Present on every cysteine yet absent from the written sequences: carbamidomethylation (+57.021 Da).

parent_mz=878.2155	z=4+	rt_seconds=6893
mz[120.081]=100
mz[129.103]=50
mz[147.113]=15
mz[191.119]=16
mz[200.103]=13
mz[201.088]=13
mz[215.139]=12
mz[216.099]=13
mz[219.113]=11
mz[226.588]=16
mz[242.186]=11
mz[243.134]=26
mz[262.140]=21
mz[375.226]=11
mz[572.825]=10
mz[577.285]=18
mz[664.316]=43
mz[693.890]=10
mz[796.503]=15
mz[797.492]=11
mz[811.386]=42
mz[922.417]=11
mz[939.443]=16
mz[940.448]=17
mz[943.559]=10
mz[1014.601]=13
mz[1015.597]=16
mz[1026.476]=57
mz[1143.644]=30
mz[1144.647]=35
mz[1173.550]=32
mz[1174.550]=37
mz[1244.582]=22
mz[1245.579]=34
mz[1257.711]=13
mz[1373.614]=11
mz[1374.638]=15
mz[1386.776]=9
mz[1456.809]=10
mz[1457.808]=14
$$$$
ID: ARNPPPAT[Dehydrated]IMLISDGVVMMFENLIADLLQETK (prob. 30%)
Identified fragments:
- Imm-F, 120.081
- y1-H2O, 129.103
- b11, 1144.647
- y10, 1143.644
- y1, 147.113
- b12, 1257.711
- b11^2, 572.825
- y12^2, 693.890
- y12, 1386.776

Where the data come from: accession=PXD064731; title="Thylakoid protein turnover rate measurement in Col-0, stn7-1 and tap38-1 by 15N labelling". Species sampled: Arabidopsis thaliana. Protease used: trypsin. Instrument: Orbitrap Exploris 240; fragmentation: HCD.